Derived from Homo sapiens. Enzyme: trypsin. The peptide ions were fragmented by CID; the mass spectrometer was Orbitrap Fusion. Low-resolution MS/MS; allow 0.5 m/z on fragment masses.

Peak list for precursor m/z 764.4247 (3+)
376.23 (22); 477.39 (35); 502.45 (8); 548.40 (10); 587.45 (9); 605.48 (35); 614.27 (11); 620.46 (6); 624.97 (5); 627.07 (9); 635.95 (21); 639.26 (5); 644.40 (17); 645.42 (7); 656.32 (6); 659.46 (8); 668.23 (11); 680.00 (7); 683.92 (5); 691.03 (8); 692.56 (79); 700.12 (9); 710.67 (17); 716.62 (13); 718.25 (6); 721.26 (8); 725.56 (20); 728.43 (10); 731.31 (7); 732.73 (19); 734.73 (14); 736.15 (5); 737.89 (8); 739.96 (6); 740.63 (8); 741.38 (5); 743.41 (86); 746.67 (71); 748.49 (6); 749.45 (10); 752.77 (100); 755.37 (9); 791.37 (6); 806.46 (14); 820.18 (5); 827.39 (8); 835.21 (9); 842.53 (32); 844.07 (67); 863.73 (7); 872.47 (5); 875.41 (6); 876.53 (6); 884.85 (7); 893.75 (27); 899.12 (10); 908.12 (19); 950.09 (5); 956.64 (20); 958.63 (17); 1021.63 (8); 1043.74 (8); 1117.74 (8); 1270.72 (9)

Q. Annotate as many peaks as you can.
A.
| m/z | ion |
|---|---|
| 743.41 | b12^2 or b5 |
| 692.56 | y5 |
| 844.07 | b14^2 |
| 605.48 | y4 |
| 477.39 | y2 |
| 842.53 | b6 |
| 376.23 | y1 |
| 635.95 | b10^2 |
| 956.64 | b7 |
| 725.56 | y12^2 or b5-H2O |
| 908.12 | b16^2 |
| 958.63 | b17^2 |
| 644.40 | b4 |
| 806.46 | y6 |
| 716.62 | y12-H2O^2 |
| 668.23 | y11^2 |
| 548.40 | y3 |
| 899.12 | b16-H2O^2 |
| 700.12 | b11^2 |
| 587.45 | y4-H2O or y9-H2O^2 |
| 1270.72 | b10 |
| 627.07 | b10-H2O^2 |
| 835.21 | b14-H2O^2 |
| 1043.74 | b8 |
| 691.03 | b11-H2O^2 |
| 1021.63 | y8 |
| 659.46 | y11-H2O^2 |
| 645.42 | b4 M+1 |
| 876.53 | y7-NH3 |
| 624.97 | y10^2 |
| 872.47 | b15^2 |

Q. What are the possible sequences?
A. [TMT6plex]-LDSVVVNSGK[Acetyl]QSNSGATK[TMT6plex]
Confidence: high

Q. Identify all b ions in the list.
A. b4, b6, b7, b8, b10, b11, b14, b15, b16 and b17.

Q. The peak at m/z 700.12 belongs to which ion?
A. m/z 700.12 is labelled b11^2, which refers to the first 11 residues (LDSVVVNSGKQ), charge 2+.

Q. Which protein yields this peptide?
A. Nuclear receptor coactivator 6 (NCOA6, Q14686), residues 1305 to 1322.